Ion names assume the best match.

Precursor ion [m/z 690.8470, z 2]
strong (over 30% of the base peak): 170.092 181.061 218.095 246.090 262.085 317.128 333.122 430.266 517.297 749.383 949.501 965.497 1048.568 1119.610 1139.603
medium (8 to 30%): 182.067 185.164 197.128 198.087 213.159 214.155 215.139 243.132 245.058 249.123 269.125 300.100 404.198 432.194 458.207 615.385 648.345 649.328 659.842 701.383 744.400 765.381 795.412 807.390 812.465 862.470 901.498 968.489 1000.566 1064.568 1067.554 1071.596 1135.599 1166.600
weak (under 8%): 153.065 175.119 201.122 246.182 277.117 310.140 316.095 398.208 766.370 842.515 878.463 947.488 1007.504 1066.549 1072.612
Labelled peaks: 198.087 b_2-CH4SO | 245.058 b_2-NH3 | 246.182 y_2 | 262.085 b_2 | 269.125 b_3-CH4SO | 316.095 b_3-NH3 | 333.122 b_3 | 404.198 a_4 | 430.266 y_4 | 432.194 b_4 | 517.297 y_5 | 648.345 y_6 | 749.383 y_7 | 862.470 y_8 | 949.501 y_9 | 1048.568 y_10 | 1119.610 y_11
Sequence: NM[Oxidation]AVSLTMSPSVK 99%
Chemical formula: C57H101N15O20S2
Calculated mass: 1379.6789 Da
Precursor error: +0.4 ppm
Explained intensity: 43%
Backbone bonds with an ion: 9 of 12
From protein: Large ribosomal subunit protein uL1 (rplA, O67759)
Position in protein: 215-227
Organism: Aquifex aeolicus
Neutral mass: 1379.679 Da
Order not fixed by the main ion series: N1-M2, P10-S11, V12-K13

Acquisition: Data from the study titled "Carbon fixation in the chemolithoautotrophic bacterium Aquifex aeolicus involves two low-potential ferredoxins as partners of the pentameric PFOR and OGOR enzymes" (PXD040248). The sample is from Aquifex aeolicus. Recorded for this sample: strain: VF5; material: cells; medium: SME mineral medium with thiosulfate under H2/CO2; time: late exponential phase; extract: total protein extract (5% SDS), S-Trap digestion. The proteins were cleaved with trypsin. The instrument in this experiment was Q Exactive; ions were fragmented by HCD.